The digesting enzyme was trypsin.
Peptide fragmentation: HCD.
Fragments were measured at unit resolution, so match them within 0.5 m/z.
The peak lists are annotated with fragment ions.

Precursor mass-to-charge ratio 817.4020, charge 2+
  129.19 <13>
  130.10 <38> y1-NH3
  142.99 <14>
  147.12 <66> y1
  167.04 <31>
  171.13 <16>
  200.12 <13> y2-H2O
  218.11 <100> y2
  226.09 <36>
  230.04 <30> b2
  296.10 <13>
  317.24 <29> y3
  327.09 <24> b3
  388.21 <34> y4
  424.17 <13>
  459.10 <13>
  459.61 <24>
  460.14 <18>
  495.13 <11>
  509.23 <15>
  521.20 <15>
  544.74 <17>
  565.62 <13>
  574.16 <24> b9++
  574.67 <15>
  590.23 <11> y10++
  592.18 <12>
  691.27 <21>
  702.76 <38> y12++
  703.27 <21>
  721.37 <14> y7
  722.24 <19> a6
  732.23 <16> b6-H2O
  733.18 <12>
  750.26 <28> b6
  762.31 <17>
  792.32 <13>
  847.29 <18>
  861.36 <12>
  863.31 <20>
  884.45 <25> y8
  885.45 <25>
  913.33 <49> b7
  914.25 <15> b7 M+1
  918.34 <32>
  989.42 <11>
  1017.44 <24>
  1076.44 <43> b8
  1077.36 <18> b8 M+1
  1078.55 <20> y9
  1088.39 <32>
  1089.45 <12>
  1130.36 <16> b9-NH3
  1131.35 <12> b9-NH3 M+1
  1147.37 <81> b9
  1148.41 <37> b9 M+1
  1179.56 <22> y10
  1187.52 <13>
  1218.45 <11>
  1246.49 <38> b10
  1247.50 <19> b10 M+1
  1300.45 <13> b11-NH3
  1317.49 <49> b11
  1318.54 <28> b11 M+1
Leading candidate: DNPQTH[+57.0215]YYAVAVAK
Estimated probability: 0.90
Alternatives: none close
Mods: carbamidomethylation on H6
Error: -0.1 ppm
Bond coverage: 12 of 13
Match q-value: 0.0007
Measured neutral mass: 1632.789 Da